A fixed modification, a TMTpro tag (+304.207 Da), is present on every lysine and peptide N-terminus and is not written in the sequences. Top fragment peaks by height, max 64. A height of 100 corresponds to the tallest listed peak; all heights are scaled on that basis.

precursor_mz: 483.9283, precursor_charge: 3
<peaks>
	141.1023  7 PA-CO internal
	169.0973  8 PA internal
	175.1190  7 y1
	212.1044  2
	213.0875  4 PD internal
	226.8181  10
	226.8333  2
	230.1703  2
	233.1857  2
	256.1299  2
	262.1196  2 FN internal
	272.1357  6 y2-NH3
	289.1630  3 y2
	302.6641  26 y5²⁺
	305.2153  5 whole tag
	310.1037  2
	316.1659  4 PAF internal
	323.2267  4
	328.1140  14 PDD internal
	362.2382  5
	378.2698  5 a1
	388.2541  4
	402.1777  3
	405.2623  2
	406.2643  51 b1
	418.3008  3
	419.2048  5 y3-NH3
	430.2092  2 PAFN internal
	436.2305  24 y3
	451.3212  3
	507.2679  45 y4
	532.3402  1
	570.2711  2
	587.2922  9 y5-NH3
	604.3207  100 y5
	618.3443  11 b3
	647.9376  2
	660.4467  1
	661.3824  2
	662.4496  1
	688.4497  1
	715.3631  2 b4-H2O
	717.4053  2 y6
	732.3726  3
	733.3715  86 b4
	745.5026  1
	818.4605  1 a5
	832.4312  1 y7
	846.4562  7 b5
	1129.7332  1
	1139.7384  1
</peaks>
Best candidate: TPDDLPAFNR (99%)
Formula: C58[13C]7H101N15[15N]2O20 | Theoretical neutral mass: 1448.7584 Da | Precursor mass error: +3.2 ppm | Backbone bonds with an ion: 8 of 9 | Measured neutral mass: 1448.763 Da

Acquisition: Proteins were subjected to digestion with trypsin. Tandem mass spectra were obtained on Orbitrap Fusion Lumos.